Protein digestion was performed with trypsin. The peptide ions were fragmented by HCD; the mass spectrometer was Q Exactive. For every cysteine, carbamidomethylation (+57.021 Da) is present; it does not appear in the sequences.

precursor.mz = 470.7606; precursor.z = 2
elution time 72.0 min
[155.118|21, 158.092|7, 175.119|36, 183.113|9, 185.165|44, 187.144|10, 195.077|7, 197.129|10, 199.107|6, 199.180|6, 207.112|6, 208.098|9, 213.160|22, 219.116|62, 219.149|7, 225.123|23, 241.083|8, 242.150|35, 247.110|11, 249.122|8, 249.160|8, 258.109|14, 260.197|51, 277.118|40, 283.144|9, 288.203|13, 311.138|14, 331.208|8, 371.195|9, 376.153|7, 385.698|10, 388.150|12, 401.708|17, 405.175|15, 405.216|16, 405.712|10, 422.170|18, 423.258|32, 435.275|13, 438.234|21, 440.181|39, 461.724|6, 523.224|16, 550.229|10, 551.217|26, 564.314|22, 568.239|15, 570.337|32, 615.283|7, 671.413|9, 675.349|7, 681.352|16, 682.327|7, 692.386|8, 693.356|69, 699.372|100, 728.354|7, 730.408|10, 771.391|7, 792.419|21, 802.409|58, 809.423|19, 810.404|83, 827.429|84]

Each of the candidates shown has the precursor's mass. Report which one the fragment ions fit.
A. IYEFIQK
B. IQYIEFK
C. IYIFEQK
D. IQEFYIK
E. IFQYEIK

D fits best. The number of matched b and y ions is 1 for A, 4 for B, 1 for C, 6 for D and 2 for E.

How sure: 99%
Assignments:
ion	m/z
y2 +IK	260.20
y3 +Y	423.26
y5 +EF	699.37
y6 +Q	827.43
b2 +IQ	242.15
b3 +E	371.20
y6-H2O	809.42
y6-NH3	810.40
y6-H2O(2+)	405.22
b2-NH3	225.12
int QEF	405.18
int EFY-H2O	422.17
int EFY	440.18
int QEFY	568.24
Looks chimeric with: M(ox)VEEFIR/2 at m/z 470.23, with y1 175.12, b2 247.11, y2 288.20, b3 376.15, y4 564.31, y5 693.36, y6 792.42